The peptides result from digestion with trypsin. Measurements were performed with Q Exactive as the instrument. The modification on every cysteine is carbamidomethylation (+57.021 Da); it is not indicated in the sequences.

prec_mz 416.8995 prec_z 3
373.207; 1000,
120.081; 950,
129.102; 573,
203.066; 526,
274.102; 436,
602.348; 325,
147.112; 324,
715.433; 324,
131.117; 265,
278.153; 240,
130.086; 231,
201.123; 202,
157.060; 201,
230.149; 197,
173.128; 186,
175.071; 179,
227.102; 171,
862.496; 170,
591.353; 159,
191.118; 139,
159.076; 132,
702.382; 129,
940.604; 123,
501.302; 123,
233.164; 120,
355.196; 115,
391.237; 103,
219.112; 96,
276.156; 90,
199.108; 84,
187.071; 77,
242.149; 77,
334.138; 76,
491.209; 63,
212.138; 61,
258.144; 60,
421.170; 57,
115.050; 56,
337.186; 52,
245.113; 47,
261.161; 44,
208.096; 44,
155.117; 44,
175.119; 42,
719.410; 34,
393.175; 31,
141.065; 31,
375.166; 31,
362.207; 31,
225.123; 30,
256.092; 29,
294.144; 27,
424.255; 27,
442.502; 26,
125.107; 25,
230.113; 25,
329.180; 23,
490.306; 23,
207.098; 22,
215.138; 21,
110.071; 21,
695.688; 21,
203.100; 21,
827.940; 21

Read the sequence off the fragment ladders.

Precursor neutral mass is 1247.677 Da (m/z 416.8995, charge state 3+).

Here is the y series, read from the C-terminus and starting from water plus a proton (19.018):
y1 147.112: +128.094 = K
y2 276.156: +129.044 = E
y3 373.207: +97.051 = P
y4 501.302: +128.095 = K
y5 602.348: +101.046 = T
y6 715.433: +113.085 = L/I
y7 862.496: +147.063 = F
Last y -> MH+ (whole peptide): 386.19 = a stretch of undetermined residues

Sequence with mass gaps: [386.19 Da]FLTKPEK. L is written for L/I.

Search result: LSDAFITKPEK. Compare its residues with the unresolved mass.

Gap 386.19 -> LSDA (386.180)
Peptide mass: 1247.676 Da (calculated).

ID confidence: 99%
Peak labels:
* 120.081 = imm(F)
* 129.102 = y1-H2O
* 130.086 = y1-NH3
* 147.112 = y1
* 159.076 = int. DA-CO
* 173.128 = a2
* 175.071 = int. SD-CO
* 187.071 = int. DA
* 191.118 = int. AF-CO
* 199.108 = int. PE-CO
* 201.123 = b2
* 203.066 = int. SD
* 212.138 = int. TK-H2O
* 215.138 = int. IT
* 219.112 = int. AF
* 227.102 = int. PE
* 230.149 = int. TK
* 233.164 = int. FI-CO
* 242.149 = y4-H2O(2+)
* 256.092 = int. SDA-H2O
* 258.144 = y2-H2O
* 261.161 = int. FI
* 274.102 = int. SDA
* 276.156 = y2
* 334.138 = int. DAF
* 355.196 = y3-H2O
* 362.207 = int. FIT
* 373.207 = y3
* 421.170 = int. SDAF
* 501.302 = y4
* 602.348 = y5
* 715.433 = y6
* 862.496 = y7
Probably co-isolated: LQTVIMK [z=2] - y2 278.153, y3 391.237, y4 490.306, y5 591.353, y6 719.410